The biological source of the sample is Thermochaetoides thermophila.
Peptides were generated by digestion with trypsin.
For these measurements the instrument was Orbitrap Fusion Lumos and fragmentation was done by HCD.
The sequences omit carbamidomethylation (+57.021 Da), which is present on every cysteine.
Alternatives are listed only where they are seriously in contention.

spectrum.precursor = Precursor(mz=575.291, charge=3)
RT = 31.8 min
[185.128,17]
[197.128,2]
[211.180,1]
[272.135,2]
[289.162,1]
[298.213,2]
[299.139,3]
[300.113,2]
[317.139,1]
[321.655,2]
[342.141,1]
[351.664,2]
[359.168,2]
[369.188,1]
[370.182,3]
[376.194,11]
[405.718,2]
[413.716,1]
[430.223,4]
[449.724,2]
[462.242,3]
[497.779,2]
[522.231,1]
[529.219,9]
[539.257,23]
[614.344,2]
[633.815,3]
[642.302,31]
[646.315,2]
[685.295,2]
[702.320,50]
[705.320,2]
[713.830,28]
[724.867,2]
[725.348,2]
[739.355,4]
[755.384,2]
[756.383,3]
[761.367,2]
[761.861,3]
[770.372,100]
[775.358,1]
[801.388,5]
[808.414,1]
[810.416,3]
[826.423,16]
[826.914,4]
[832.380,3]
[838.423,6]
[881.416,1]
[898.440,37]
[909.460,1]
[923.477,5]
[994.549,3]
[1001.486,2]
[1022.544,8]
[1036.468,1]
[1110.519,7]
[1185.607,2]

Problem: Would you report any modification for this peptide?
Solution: No, none.

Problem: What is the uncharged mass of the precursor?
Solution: With 1.00728 as the proton mass, (m/z − 1.00728) × 3 = 1722.851 Da.

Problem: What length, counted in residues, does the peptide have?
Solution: It contains 14 residues.

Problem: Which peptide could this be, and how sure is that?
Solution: AILCRPDPVYYSNR
Confidence: secure, 99%
Not ruled out: none close

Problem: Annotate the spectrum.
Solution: y12^2 770.372 | y5 702.320 | y7 898.440 | y11^2 713.830 | y4 539.257 | b2 185.128 | b7 826.423 | y3 376.194 | internal CRPD 529.219 | b9 1022.544 | y9 1110.519 | b8 923.477 | y6 801.388 | internal LCR 430.223 | y13^2 826.914 | y10^2 633.815 | a9 994.549 | b8^2 462.242 | y12-17^2 761.861 | b5 614.344 | y7^2 449.724 | y3-17 359.168 | y5-17 685.295 | y12-18^2 761.367 | y11-17^2 705.320 | y2-17 272.135 | internal PV 197.128 | y5^2 351.664 | b3 298.213 | b10 1185.607 | b7^2 413.716 | b7-18 808.414 | y4-17 522.231 | y7-17 881.416 | y2 289.162 | internal RPD 369.188 | internal CR 317.139

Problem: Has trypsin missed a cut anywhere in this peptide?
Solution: No missed cleavages.

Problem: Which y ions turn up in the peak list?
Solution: y2, y3, y4, y5, y6, y7, y9, y10, y11, y12 and y13.

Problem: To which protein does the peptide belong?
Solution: Mitochondrial import receptor subunit-like protein (CTHT_0062880, G0SE88, Chaetomium thermophilum), residues 157 to 170.

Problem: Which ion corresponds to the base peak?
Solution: The peak at m/z 770.372 is the ion y12^2, which here means the last 12 residues (LCRPDPVYYSNR), charge 2+.